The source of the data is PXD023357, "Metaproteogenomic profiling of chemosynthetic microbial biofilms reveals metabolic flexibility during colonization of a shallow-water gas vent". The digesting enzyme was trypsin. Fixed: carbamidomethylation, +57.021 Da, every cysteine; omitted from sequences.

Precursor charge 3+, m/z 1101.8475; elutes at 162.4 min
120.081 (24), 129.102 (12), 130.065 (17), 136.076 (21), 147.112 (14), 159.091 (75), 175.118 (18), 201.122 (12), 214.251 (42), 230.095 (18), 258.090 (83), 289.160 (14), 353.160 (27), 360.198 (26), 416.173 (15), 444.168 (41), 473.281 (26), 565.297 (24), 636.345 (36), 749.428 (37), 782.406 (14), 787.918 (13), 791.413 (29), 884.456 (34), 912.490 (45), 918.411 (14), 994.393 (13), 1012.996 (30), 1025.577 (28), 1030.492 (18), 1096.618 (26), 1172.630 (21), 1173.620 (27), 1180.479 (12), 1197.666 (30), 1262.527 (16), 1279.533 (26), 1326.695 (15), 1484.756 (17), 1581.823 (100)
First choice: MSNSAGM(+15.99)ADLWVPCWPGTETALYLYLANR (0.65) or M(+15.99)SNSAGMADLWVPCWPGTETALYLYLANR (0.30)
The peaks do not settle the modification site.
Ions assigned (first sequence): 136.076 [immonium Y] | 159.091 [immonium W] | 175.118 [y1] | 230.095 [PC-CO internal] | 258.090 [PC internal] | 289.160 [y2] | 360.198 [y3] | 444.168 [PCW internal] | 473.281 [y4] | 636.345 [y5] | 749.428 [y6] | 782.406 [y14-H2O 2+] | 791.413 [y14 2+] | 884.456 [y15 2+] | 912.490 [y7] | 994.393 [b10] | 1012.996 [y17 2+] | 1025.577 [y8] | 1096.618 [y9] | 1180.479 [b11] | 1197.666 [y10] | 1262.527 [b12-NH3] | 1279.533 [b12] | 1326.695 [y11] | 1484.756 [y13] | 1581.823 [y14]